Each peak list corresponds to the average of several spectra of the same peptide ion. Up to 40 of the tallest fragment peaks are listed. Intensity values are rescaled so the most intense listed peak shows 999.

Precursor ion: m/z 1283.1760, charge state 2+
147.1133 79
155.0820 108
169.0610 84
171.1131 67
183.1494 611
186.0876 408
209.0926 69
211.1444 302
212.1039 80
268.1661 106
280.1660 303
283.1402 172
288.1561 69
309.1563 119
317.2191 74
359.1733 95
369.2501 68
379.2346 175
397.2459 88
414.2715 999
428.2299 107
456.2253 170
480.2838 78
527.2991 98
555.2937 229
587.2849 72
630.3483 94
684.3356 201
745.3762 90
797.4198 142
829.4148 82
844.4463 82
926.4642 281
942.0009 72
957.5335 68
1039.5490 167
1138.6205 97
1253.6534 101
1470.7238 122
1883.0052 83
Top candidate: GQPISVTPPNFVELEIVDTDPGLK
Certainty: 0.90
Explained intensity: 53%
Protein match: Elongation factor P (efp, P0A6N4)
Labelled peaks: [(147.1133, "y1"), (169.0610, "b2-NH3"), (186.0876, "b2"), (268.1661, "internal PGL"), (283.1402, "b3"), (288.1561, "internal SVT"), (309.1563, "internal PPN"), (317.2191, "y3"), (359.1733, "internal PNF"), (397.2459, "y4-NH3"), (414.2715, "y4"), (456.2253, "internal PPNF"), (555.2937, "internal PPNFV"), (587.2849, "internal PNFVE"), (630.3483, "y6"), (684.3356, "internal PPNFVE"), (745.3762, "y7"), (844.4463, "y8"), (942.0009, "y17++"), (957.5335, "y9"), (1883.0052, "y17")]

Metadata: Sample species: Escherichia coli. Spectra were acquired by HCD fragmentation.